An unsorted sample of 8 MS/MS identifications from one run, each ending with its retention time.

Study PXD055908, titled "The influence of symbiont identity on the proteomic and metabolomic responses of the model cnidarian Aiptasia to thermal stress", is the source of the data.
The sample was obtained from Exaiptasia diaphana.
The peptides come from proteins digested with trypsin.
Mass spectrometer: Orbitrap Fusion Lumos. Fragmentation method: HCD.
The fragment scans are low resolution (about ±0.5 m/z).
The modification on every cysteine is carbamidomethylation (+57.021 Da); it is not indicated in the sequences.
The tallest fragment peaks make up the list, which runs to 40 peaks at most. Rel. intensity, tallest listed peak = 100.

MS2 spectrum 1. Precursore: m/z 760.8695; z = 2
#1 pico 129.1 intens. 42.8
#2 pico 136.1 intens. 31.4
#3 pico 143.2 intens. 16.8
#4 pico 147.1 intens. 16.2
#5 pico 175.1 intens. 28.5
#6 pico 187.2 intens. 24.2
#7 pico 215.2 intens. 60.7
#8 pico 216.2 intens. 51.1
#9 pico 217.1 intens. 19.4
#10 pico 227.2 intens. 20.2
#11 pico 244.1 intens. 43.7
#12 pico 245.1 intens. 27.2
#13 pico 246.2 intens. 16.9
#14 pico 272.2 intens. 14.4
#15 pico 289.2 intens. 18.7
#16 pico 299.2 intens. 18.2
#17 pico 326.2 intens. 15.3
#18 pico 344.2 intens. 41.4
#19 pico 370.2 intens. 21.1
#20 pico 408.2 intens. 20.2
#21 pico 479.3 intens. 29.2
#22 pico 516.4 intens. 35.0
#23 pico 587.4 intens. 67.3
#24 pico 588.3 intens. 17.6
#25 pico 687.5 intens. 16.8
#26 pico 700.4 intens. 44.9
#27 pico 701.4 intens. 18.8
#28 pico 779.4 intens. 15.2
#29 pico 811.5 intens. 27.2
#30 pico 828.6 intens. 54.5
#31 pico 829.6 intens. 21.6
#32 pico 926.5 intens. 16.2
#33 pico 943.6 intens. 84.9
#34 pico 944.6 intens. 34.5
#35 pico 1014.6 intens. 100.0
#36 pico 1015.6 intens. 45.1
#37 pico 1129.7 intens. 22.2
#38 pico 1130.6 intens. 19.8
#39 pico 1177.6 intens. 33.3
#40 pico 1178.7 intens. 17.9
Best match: VDEYADQIANLNR (confident)
Peak labels: 136.1: imm(Y); 175.1: y1; 187.2: a2; 215.2: b2; 272.2: y2-NH3; 289.2: y2; 326.2: b3-H2O; 344.2: b3; 479.3: a4; 516.4: y4; 587.4: y5; 588.3: y5 iso1; 700.4: y6; 701.4: y6 iso1; 811.5: y7-NH3; 828.6: y7; 829.6: y7 iso1; 926.5: y8-NH3; 943.6: y8; 944.6: y8 iso1; 1014.6: y9; 1015.6: y9 iso1; 1177.6: y10; 1178.7: y10 iso1
RT (min): 42.8

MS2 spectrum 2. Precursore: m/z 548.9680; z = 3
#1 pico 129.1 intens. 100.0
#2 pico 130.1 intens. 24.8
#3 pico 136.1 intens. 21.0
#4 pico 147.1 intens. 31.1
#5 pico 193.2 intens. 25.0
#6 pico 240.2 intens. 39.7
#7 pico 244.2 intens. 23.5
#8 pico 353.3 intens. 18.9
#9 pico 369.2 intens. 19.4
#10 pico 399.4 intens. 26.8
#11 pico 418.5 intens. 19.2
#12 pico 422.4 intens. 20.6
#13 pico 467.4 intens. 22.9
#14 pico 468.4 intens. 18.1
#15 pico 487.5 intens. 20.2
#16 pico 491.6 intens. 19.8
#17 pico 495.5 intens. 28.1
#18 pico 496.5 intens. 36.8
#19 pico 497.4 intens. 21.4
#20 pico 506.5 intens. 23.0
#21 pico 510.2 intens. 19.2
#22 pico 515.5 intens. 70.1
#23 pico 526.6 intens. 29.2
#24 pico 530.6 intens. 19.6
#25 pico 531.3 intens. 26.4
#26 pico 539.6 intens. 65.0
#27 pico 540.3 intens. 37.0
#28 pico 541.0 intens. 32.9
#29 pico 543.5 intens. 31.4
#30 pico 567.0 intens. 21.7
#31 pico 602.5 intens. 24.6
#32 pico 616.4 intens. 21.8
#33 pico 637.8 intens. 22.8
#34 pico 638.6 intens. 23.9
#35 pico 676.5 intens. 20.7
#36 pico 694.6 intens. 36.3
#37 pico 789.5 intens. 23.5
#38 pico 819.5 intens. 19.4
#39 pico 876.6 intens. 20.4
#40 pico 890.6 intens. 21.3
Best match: EKIAALEASNSQQKK (confident)
Peak labels: 129.1: y1-H2O; 147.1: y1; 240.2: b2-H2O; 353.3: b3-H2O; 369.2: b7-H2O++; 510.2: y9++; 531.3: y4; 567.0: y10++; 602.5: y11++; 637.8: y12++; 694.6: y13++; 819.5: y7; 890.6: y8
RT (min): 13.4

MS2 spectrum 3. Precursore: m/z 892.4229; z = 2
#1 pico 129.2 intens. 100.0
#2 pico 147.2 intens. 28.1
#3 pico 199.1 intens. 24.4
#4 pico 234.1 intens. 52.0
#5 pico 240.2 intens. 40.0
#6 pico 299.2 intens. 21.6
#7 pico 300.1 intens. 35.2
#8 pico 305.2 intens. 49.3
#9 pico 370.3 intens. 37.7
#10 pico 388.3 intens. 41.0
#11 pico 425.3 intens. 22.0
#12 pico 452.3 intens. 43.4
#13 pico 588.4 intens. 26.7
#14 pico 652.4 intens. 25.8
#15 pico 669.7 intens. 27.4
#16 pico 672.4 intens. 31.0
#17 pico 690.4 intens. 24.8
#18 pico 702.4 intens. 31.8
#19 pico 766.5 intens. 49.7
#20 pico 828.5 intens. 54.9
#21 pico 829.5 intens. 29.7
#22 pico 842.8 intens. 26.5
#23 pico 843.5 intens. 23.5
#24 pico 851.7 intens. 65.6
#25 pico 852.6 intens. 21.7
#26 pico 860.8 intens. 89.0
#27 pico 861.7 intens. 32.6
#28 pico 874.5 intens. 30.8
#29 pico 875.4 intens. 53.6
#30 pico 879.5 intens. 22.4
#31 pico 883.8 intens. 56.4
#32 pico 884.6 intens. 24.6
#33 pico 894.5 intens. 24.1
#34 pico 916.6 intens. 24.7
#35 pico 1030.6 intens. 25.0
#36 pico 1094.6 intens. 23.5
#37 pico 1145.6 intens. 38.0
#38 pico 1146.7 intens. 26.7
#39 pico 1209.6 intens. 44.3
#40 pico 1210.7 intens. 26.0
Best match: ESTEKDNTINSLM(ox)ASK (confident)
Peak labels: 129.2: y1-H2O; 147.2: y1; 199.1: b2-H2O; 234.1: y2; 300.1: b3-H2O; 305.2: y3; 452.3: y4; 652.4: y6; 669.7: y12++; 672.4: b6-H2O; 690.4: b6; 766.5: y7; 879.5: y8; 883.8: prec-H2O++; 1094.6: y10; 1209.6: y11; 1210.7: y11 iso1
RT (min): 19.6

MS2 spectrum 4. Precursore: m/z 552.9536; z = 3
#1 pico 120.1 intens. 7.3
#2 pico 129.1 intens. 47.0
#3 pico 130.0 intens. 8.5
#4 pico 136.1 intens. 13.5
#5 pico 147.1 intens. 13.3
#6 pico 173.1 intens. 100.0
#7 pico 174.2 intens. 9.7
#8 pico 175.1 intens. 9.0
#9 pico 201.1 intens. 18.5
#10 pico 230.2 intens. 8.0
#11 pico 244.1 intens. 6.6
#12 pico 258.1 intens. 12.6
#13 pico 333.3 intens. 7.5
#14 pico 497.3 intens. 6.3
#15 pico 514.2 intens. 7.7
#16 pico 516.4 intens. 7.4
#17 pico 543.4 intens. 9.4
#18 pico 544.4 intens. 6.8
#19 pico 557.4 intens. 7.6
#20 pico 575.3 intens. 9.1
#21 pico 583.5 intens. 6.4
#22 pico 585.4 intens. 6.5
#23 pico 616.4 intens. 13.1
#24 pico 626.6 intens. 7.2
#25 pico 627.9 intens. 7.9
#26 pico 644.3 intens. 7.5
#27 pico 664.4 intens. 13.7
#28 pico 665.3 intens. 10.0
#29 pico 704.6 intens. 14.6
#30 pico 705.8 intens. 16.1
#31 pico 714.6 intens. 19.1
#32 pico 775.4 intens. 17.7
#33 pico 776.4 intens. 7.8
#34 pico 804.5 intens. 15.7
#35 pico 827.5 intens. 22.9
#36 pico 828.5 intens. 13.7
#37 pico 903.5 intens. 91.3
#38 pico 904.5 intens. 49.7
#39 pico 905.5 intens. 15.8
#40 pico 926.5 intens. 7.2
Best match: TKEEDKVYFEQLK (confident)
Peak labels: 120.1: imm(F); 129.1: y1-H2O; 136.1: imm(Y); 147.1: y1; 230.2: b2; 497.3: b8++; 575.3: a5; 664.4: y5; 714.6: y11++; 827.5: y6; 828.5: y6 iso1; 926.5: y7
RT (min): 25.7

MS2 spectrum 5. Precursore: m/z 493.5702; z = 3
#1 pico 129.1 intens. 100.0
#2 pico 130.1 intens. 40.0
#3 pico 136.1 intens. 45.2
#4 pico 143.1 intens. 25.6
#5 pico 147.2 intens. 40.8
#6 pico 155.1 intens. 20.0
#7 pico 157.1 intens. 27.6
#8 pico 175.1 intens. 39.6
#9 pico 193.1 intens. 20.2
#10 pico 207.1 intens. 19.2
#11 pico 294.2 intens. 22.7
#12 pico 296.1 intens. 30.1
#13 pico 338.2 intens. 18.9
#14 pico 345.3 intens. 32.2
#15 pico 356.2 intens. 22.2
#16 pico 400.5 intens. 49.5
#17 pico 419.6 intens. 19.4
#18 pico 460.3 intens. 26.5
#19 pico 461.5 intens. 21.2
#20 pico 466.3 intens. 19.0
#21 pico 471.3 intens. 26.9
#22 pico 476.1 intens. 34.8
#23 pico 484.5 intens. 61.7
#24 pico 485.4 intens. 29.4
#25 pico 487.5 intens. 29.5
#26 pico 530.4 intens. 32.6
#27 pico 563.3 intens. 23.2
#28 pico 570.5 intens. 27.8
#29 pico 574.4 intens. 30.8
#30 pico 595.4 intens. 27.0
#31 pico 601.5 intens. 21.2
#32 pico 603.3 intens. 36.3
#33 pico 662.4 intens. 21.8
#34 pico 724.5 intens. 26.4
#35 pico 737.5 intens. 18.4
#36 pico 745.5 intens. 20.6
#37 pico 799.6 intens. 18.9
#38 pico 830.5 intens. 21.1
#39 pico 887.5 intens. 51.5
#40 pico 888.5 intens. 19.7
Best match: EAQRQEYNDGLR (confident)
Peak labels: 136.1: imm(Y); 157.1: y1-H2O; 175.1: y1; 345.3: y3; 460.3: y4; 574.4: y5; 595.4: b5-H2O; 737.5: y6
RT (min): 14.3

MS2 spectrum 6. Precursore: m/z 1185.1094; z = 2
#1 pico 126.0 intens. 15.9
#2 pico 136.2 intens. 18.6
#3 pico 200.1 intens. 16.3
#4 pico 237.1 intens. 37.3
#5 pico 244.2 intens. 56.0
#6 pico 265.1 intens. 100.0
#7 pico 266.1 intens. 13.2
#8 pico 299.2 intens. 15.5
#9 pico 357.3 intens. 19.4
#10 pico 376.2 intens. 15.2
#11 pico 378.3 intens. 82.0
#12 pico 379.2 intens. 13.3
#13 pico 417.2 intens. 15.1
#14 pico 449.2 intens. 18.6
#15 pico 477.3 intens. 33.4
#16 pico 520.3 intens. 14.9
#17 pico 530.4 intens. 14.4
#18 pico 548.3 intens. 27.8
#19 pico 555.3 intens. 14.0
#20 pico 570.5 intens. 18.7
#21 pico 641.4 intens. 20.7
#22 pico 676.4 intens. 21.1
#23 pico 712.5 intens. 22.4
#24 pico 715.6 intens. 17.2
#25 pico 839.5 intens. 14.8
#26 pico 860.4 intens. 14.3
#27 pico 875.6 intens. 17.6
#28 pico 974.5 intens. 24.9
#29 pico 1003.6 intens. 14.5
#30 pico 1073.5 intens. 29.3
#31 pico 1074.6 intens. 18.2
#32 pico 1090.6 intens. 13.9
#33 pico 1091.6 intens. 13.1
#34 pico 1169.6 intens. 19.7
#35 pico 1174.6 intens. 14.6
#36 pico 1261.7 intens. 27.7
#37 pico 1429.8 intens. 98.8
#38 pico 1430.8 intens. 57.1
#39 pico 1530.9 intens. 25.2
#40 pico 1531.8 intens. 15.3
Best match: TYIVAQYTPAGNSGAYAANVLPK (confident)
Peak labels: 136.2: imm(Y); 237.1: a2; 244.2: y2; 265.1: b2; 357.3: y3; 378.3: b3; 379.2: b3 iso1; 449.2: a4; 477.3: b4; 520.3: a5; 530.4: b5-H2O; 548.3: b5; 570.5: y5; 641.4: y6; 676.4: b6; 712.5: y7; 715.6: y15++; 839.5: b7; 875.6: y8; 1003.6: y10; 1073.5: y11-NH3; 1074.6: y11-NH3 iso1; 1090.6: y11; 1261.7: y13; 1429.8: y15; 1430.8: y15 iso1; 1530.9: y16; 1531.8: y16 iso1
RT (min): 58.1

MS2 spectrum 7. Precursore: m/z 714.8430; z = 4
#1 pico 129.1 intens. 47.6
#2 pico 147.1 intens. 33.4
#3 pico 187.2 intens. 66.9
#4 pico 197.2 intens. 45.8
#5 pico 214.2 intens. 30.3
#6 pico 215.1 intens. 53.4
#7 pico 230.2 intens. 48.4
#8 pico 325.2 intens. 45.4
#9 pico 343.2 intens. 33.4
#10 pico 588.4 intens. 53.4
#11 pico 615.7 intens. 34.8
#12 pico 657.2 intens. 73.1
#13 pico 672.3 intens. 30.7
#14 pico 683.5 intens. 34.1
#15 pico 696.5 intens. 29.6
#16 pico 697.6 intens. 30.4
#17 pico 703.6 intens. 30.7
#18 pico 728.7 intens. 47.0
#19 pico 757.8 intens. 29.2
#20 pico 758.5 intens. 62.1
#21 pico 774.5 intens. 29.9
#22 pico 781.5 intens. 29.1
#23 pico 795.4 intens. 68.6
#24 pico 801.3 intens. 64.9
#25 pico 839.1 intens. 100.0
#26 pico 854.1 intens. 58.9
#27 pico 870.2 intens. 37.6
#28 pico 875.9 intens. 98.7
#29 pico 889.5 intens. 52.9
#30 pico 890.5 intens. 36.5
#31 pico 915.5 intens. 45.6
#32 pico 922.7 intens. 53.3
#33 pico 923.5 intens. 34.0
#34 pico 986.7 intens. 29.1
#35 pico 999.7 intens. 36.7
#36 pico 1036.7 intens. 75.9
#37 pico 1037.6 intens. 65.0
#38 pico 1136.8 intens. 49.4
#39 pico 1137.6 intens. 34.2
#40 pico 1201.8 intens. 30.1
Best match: ITQLEAQTQHFAEEGHFDADALQEK (confident)
Peak labels: 129.1: y1-H2O; 147.1: y1; 187.2: a2; 215.1: b2; 343.2: b3; 588.4: y5; 703.6: y6; 774.5: y7; 801.3: y21+++; 839.1: y22+++; 854.1: y15++; 889.5: y8; 890.5: y8 iso1; 915.5: y24+++; 922.7: y16++; 986.7: y17++; 1036.7: y9; 1136.8: y20++
RT (min): 51.9

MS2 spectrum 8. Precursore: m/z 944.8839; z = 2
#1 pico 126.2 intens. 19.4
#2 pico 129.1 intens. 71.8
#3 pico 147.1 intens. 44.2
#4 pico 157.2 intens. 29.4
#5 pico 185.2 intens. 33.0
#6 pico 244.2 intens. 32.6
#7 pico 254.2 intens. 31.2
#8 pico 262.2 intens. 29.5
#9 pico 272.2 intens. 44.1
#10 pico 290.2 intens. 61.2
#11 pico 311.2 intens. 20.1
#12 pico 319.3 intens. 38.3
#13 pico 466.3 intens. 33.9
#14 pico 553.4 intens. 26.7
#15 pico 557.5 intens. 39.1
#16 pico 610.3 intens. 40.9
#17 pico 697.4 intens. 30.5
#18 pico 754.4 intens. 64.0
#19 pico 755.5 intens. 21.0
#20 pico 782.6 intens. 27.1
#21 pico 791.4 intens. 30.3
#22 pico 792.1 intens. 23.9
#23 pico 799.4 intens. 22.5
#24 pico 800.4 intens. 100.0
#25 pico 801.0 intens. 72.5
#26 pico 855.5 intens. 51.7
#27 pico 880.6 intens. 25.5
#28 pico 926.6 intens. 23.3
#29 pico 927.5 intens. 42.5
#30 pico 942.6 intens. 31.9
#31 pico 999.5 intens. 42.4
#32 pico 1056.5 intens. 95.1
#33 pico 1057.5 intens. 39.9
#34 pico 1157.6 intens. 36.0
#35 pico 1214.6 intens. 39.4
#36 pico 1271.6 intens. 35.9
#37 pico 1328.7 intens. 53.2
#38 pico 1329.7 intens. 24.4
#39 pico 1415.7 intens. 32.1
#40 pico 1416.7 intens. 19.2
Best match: ECPSSGGGTGGSTGSGSFGDK (confident)
Peak labels: 129.1: y1-H2O; 147.1: y1; 262.2: y2 or a2; 272.2: b2-H2O; 290.2: b2; 319.3: y3; 466.3: y4; 553.4: y5; 610.3: y6; 697.4: y7; 754.4: y8; 755.5: y8 iso1; 800.4: y19++; 855.5: y9; 880.6: y20++; 942.6: y10; 999.5: y11; 1056.5: y12; 1057.5: y12 iso1; 1157.6: y13; 1214.6: y14; 1271.6: y15; 1328.7: y16; 1329.7: y16 iso1; 1415.7: y17; 1416.7: y17 iso1
RT (min): 16.5